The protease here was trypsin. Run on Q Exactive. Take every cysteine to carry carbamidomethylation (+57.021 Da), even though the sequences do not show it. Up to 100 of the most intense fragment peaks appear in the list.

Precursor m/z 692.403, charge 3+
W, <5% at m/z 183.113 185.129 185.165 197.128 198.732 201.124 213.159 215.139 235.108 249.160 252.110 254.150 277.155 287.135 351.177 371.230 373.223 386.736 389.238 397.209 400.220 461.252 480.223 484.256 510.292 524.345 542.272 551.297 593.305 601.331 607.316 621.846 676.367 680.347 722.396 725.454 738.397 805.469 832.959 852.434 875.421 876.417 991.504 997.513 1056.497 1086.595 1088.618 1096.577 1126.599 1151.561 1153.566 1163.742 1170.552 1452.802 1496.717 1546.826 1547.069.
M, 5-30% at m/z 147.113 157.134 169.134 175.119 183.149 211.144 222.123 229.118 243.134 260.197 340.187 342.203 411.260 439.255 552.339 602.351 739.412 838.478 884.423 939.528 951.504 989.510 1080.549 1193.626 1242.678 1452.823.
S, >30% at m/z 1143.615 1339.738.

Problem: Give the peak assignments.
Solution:
ion	m/z
y1	147.113
y2	260.197
y3	389.238
y5	602.351
y6	739.412
y7	838.478
y8	939.528
y9	1086.595
y10	1143.615
y11	1242.678
y11++	621.846
y12	1339.738
y13	1452.823
b2	185.129
y3-H2O	371.230
y10-NH3	1126.599
a2	157.134
int. PV-CO	169.134
int. TV-H2O	183.113
int. LP-CO	183.149
int. VI-CO	185.165
int. PV	197.128
int. TV	201.124
int. LP	211.144
int. VI	213.159
int. LE-CO	215.139
int. EV	229.118
int. LE	243.134
int. HN	252.110
int. PVG	254.150
int. PLE	340.187
int. LEV	342.203
int. VHN	351.177
int. PLEV	439.255
int. HNVE	480.223
int. PLEVI	552.339
int. PVGFTV	601.331

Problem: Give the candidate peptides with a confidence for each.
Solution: ALPLEVIPVGFTVHNVELK
Certainty: near certain

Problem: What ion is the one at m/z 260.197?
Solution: You are looking at y2 at m/z 260.197, which corresponds to the last 2 residues (LK), charge 1+.